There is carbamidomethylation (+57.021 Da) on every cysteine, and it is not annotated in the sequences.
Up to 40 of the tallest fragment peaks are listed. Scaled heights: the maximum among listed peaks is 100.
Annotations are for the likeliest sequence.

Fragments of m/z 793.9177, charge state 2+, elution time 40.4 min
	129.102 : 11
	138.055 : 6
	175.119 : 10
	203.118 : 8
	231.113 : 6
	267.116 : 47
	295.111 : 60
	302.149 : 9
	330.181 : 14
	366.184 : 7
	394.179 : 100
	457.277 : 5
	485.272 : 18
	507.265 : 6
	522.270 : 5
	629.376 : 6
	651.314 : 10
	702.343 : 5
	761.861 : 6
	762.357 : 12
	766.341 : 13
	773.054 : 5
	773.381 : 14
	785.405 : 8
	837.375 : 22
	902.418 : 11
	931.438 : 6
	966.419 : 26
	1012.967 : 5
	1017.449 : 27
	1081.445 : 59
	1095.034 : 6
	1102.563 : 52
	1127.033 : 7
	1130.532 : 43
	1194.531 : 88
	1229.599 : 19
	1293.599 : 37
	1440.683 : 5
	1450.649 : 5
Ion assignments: y1 +R = 175.119, y5 = 629.376, y9 = 1102.563, b5 = 485.272, a5 = 457.277, prec-NH3^2 = 785.405
Top candidate: KGEGLPNFDNINIR - tentative, 60%
Probably co-isolated: M[Oxidation]FVLDEADEM[Oxidation]LSR (2+), giving b2 = 295.111, b3 = 394.179, b4 = 507.265, y4 = 522.270, y5 = 651.314, y6 = 766.341, y7 = 837.375, y8 = 966.419, y9 = 1081.445, y10 = 1194.531, y11 = 1293.599

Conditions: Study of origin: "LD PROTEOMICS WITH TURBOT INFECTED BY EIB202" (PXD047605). The sample was taken from Scophthalmus maximus. The sample: material: liver lipid droplets; time: 48 hours post-injection; treatment: PBS injection (control). Enzyme used for proteolysis: trypsin. Mass spectrometer Q Exactive HF, fragmentation HCD.